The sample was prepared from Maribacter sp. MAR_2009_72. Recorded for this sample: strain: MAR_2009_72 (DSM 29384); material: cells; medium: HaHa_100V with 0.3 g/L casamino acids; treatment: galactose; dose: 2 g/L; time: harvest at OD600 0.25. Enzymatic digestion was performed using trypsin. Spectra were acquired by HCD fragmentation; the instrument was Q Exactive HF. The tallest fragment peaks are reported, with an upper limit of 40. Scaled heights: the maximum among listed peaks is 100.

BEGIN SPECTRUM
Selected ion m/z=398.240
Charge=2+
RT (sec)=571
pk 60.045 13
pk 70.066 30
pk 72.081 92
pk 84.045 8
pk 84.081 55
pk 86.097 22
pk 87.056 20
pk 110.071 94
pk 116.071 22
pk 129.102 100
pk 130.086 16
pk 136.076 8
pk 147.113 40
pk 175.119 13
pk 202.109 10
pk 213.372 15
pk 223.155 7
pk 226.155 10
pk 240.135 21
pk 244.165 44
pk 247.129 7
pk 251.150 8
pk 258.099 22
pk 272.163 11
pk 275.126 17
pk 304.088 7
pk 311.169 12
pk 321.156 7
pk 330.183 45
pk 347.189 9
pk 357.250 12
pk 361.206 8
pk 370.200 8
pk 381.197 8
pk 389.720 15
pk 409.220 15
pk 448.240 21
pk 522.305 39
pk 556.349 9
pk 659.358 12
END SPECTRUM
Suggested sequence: [-17.0265]-QKAQLPK
ID confidence: 99%
Alternatives: none
Mods: cyclisation to pyroglutamate on the N-terminus
Formula: C36H62N10O10
Share of listed intensity explained: 42%
Cleavages seen: 5 of 6
Precursor neutral mass: 794.465 Da
Order not fixed by the main ion series: Q1-K2
What each peak is: y1 +K at 147.11 | y2 +P at 244.17 | y3 +L at 357.25 | y5 +AQ at 556.35 | b2 +[-17.0265]-QK at 240.14 | b3 +A at 311.17 | y1-18 at 129.10 | y1-17 at 130.09 | y2-18 at 226.16 | a1 at 84.05 | precursor-17(2+) at 389.72 | P immonium at 70.07 | K-17 immonium at 84.08 | L/I immonium at 86.10